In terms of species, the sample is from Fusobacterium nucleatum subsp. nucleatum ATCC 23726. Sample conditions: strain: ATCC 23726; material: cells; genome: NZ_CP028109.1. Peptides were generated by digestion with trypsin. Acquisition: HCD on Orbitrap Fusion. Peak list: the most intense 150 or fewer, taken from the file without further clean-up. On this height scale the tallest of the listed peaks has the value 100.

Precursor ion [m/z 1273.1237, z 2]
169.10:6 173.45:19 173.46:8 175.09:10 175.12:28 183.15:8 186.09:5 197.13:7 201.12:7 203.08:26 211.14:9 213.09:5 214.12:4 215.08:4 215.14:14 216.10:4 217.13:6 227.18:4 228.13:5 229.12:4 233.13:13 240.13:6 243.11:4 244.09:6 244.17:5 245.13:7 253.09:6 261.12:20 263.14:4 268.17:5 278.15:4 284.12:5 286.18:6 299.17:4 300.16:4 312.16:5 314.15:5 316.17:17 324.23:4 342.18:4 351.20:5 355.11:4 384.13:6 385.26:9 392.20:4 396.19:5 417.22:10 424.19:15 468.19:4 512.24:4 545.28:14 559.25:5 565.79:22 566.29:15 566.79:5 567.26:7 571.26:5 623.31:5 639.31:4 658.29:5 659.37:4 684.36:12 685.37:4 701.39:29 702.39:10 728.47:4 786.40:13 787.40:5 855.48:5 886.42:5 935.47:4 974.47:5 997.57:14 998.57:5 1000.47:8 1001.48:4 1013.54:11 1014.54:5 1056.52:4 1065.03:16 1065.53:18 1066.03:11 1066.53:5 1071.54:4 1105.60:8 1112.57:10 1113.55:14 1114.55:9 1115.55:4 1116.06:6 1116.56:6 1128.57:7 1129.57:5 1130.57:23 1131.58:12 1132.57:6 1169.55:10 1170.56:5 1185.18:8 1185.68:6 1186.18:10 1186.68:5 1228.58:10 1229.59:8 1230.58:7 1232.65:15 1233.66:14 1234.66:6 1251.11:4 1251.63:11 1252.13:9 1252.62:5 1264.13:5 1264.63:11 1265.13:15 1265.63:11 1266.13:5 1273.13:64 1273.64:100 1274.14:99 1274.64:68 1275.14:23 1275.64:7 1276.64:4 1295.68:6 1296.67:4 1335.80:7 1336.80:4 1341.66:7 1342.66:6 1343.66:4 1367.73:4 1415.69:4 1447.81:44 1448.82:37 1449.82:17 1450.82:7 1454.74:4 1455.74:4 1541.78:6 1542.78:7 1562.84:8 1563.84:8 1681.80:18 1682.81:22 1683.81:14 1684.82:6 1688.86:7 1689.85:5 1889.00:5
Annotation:
175.12 y1
385.26 y3
545.28 y4
701.39 y5
1130.57 y9
623.31 y10^2
1065.03 y17^2
203.08 b2
316.17 b3
417.22 b4
1415.69 b12
684.36 y5-NH3
886.42 y7-NH3
1000.47 y8-NH3
1112.57 y9-H2O
1113.55 y9-NH3
1228.58 y10-NH3
1341.66 y11-NH3
1454.74 y12-NH3
1541.78 y13-NH3
1688.86 y14-NH3
1056.52 y17-NH3^2
175.09 a2
1264.13 prec-H2O^2
1264.63 prec-NH3^2
1273.13 prec^2
268.17 internal AIT-H2O
286.18 internal AIT
424.19 internal PYY
571.26 internal PYYF
658.29 internal PYYFS
685.37 y5-NH3 13C
702.39 y5 13C
1001.48 y8-NH3 13C
1065.53 y17^2 13C
1066.03 y17^2 13C2
1066.53 y17^2 13C3
1114.55 y9-NH3 13C
1115.55 y9-NH3 13C2
1131.58 y9 13C
1132.57 y9 13C2
1229.59 y10-NH3 13C
1230.58 y10-NH3 13C2
1265.13 prec-NH3^2 13C
1265.63 prec-NH3^2 13C2
1266.13 prec-NH3^2 13C3
1273.64 prec^2 13C
1274.14 prec^2 13C2
1274.64 prec^2 13C3
1342.66 y11-NH3 13C
1343.66 y11-NH3 13C2
1455.74 y12-NH3 13C
1542.78 y13-NH3 13C
1689.85 y14-NH3 13C
Putative peptide: MAITPYYFSLIDLNSDRC(+57.02)PIR
Reliability: highly likely
Other contenders: none close
Modifications: carbamidomethylation on C18
Molecular formula: C114H177N29O33S2
Calculated mass: 2544.2505 Da
Precursor error: -6.9 ppm
Bond coverage: 9 of 20
From protein: L-lysine 2,3-aminomutase (kamA, Q8RHX4)
Position in protein: 59-79
Protein's organism: Fusobacterium nucleatum
Observed mass: 2544.233 Da
Order not shown by the fragments: M1-A2, P5-I11, L13-D16, P19-I20